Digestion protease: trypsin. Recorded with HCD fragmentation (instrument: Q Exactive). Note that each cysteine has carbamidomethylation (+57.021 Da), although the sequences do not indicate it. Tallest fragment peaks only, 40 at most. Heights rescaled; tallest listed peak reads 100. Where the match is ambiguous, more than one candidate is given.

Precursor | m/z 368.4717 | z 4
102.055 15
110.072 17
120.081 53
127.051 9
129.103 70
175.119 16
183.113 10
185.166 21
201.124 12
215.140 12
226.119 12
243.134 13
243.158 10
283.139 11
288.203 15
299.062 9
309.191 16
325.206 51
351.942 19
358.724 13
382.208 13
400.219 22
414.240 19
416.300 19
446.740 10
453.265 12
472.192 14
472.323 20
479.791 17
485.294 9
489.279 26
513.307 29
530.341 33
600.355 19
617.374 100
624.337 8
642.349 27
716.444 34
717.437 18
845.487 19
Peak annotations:
617.374: y5
129.103: y1-H2O
716.444: y6
530.341: y4
513.307: b5
400.219: GDKV internal
416.300: y3
845.487: y7
600.355: y5-NH3
414.240: b4
479.791: y8²⁺
309.191: y5²⁺
102.055: imm(E)
358.724: y6²⁺
453.265: y12³⁺
Match: LGDKVLEVSNLRK
ID confidence: confident
Elemental formula: C64H115N19O20
Error: +0.8 ppm
Share of listed intensity explained: 50%
Backbone bonds with an ion: 8 of 12
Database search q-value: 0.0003
Precursor neutral mass: 1469.858 Da
Order not fixed by the main ion series: G2-K4, L11-K13